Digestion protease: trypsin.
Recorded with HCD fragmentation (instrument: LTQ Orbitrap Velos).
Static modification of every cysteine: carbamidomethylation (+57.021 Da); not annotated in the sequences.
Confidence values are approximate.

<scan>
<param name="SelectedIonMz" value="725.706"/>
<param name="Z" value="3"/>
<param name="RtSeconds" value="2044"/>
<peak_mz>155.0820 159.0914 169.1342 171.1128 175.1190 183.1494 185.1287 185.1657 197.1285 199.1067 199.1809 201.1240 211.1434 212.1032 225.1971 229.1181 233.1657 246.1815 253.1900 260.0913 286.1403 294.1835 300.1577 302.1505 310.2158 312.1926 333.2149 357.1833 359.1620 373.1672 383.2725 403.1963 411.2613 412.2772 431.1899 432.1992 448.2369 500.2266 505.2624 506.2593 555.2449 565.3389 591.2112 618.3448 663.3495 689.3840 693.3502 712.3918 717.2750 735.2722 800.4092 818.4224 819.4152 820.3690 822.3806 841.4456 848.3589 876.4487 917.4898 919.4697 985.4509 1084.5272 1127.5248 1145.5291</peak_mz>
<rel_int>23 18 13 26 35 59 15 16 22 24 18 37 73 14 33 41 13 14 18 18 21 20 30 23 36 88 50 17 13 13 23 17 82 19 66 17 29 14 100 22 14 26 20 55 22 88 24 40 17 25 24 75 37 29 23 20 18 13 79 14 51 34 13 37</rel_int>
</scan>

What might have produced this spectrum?
TPLVPGFECSGIVEALGDSVK
Conf.: 0.99

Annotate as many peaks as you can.
246.1815 → y2
333.2149 → y3
448.2369 → y4
505.2624 → y5
618.3448 → y6
689.3840 → y7
818.4224 → y8
917.4898 → y9
199.1067 → b2
312.1926 → b3
411.2613 → b4
565.3389 → b6
712.3918 → b7
841.4456 → b8
1145.5291 → b11
800.4092 → y8-H2O
294.1835 → b3-H2O
1127.5248 → b11-H2O
171.1128 → a2
155.0820 → internal PG
169.1342 → internal VP-CO
183.1494 → internal PL-CO
185.1287 → internal AL
197.1285 → internal VP
201.1240 → internal VE-CO
211.1434 → internal PL
229.1181 → internal VE
286.1403 → internal LGD
300.1577 → internal VEA
302.1505 → internal PGF
431.1899 → internal PGFE

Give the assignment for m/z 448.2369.
m/z 448.2369 is identified as y4, representing the last 4 residues (DSVK), charge 1+.

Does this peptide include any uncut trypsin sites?
Zero missed sites.